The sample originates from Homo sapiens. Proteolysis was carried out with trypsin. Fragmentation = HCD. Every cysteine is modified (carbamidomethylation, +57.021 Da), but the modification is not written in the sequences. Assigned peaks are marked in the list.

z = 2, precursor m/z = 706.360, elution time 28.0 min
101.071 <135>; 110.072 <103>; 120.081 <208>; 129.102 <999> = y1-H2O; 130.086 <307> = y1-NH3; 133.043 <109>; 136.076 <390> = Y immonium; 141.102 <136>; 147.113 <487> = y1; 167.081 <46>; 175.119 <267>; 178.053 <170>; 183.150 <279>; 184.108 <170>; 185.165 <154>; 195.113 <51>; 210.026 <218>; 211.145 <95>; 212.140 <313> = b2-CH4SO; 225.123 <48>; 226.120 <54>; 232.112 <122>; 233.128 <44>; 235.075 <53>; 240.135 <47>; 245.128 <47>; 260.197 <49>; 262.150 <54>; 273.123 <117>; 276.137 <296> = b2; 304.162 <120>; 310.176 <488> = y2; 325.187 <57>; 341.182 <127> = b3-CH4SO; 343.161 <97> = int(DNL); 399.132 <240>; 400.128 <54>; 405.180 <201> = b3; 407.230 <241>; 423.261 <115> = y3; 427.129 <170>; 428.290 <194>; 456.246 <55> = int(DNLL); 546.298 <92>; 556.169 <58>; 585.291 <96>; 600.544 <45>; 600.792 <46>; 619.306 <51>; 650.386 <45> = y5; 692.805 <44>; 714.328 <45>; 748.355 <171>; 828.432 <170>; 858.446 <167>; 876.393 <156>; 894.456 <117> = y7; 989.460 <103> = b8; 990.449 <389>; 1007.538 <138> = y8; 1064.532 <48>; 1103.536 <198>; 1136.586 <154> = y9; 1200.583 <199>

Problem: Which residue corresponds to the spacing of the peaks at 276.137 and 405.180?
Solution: A gap of 129.043 fits glutamate (E), residue mass 129.043.

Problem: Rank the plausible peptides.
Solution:
1) M[Oxidation]KELEDNLLYK (prob. 99%)

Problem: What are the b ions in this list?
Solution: b2, b3 and b8.

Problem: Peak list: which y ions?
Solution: y1, y2, y3, y5, y7, y8 and y9.